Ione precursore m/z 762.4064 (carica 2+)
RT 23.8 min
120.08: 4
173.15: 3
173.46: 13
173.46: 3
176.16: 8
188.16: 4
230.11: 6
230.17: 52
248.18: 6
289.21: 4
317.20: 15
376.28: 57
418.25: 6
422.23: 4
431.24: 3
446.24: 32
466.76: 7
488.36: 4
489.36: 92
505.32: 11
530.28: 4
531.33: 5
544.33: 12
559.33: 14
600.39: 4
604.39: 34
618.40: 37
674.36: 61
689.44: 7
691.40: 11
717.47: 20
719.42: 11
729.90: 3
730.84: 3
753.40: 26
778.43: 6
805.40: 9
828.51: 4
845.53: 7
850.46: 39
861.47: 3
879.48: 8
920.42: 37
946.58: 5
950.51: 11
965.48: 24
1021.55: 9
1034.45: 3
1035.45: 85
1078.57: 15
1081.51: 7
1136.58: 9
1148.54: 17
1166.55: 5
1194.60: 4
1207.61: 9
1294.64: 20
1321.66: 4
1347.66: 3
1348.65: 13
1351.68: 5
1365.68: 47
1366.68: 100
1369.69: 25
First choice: [+229.1629]-SEIDMN[+0.9840]DIK[+229.1629] (very strong)
Elemental formula: C59[13C]8H112N12[15N]2O23S
Intensity explained: 57%
Protein: Annexin A1 (ANXA1, P04083)
Residues: 304-312
Organism: Homo sapiens
Measured neutral mass: 1522.798 Da
Residues the ladder does not order: none
Labelled peaks:
  489.36 y2
  1035.45 b7
  674.36 b4
  376.28 y1
  230.17 whole tag
  850.46 y5
  920.42 b6
  604.39 y3
  446.24 b2
  753.40 precursor-H2O 2+
  965.48 y6
  1148.54 b8
  1078.57 y7
  317.20 b1
  559.33 b3
  719.42 y4
  1207.61 y8
  805.40 b5
  418.25 a2
  531.33 a3
  289.21 a1

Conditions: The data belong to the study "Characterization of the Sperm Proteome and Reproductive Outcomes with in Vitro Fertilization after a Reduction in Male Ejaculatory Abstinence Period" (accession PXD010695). In terms of species, the sample is from Homo sapiens. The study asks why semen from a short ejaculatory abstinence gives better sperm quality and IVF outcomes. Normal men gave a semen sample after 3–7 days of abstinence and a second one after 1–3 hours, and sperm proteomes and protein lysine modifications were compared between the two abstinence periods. The sample: material: sperm from semen; clinical group: normal. The proteins had been digested by trypsin. Data were collected with HCD fragmentation on Orbitrap Fusion.